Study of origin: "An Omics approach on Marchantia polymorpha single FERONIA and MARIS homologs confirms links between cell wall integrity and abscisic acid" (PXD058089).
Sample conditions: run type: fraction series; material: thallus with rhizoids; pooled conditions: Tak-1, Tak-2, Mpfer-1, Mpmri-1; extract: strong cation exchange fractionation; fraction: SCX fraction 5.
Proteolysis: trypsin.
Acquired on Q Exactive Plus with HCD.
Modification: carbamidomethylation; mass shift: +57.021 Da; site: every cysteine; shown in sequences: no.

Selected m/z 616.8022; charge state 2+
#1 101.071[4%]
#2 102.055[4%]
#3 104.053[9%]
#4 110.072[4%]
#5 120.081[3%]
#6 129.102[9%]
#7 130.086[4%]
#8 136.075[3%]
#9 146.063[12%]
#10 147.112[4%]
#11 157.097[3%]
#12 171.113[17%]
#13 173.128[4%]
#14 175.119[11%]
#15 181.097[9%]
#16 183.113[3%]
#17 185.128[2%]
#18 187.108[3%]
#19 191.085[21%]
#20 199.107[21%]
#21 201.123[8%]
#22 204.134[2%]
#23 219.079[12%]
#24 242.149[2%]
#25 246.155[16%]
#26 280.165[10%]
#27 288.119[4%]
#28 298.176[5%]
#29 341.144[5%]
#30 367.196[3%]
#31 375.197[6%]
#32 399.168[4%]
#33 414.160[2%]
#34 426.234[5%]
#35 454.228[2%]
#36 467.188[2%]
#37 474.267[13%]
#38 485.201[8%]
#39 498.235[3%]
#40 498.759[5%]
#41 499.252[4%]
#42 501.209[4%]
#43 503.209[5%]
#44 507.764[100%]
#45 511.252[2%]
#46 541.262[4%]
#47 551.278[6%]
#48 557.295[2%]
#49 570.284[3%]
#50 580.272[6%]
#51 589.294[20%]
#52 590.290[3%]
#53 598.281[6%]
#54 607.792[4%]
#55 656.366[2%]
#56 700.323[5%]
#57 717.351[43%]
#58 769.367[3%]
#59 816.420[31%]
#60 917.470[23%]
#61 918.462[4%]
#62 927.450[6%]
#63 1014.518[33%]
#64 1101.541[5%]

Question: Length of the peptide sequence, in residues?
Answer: Peptide length = 11 residues.

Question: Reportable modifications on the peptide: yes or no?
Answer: None.

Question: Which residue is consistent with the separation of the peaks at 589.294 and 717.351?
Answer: The peaks are 128.057 apart, matching glutamine (Q) with residue mass 128.059.

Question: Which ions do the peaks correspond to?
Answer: 101.071: imm Q, 102.055: imm E, 104.053: imm M, 171.113: int(PT-CO), 173.128: int(TV-CO), 175.119: y1, 181.097: int(PT-H2O), 183.113: int(TV-H2O), 191.085: a2, 199.107: int(PT), 201.123: int(TV), 219.079: b2, 246.155: y2, 280.165: int(PTV-H2O), 298.176: int(PTV), 375.197: y3, 399.168: b4-H2O, 426.234: int(PTVQ), 474.267: y4, 498.235: b5-H2O, 498.759: y9-H2O^2, 499.252: y9-NH3^2, 507.764: y9^2, 541.262: int(PTVQD), 551.278: y10^2, 589.294: y5, 607.792: precursor-H2O^2, 700.323: y6-NH3, 717.351: y6, 816.420: y7, 917.470: y8, 1014.518: y9

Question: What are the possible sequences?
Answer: MSPTVQDVEAR - 0.99

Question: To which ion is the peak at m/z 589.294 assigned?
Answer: What appears at m/z 589.294 is y5, namely the last 5 residues (DVEAR), charge 1+.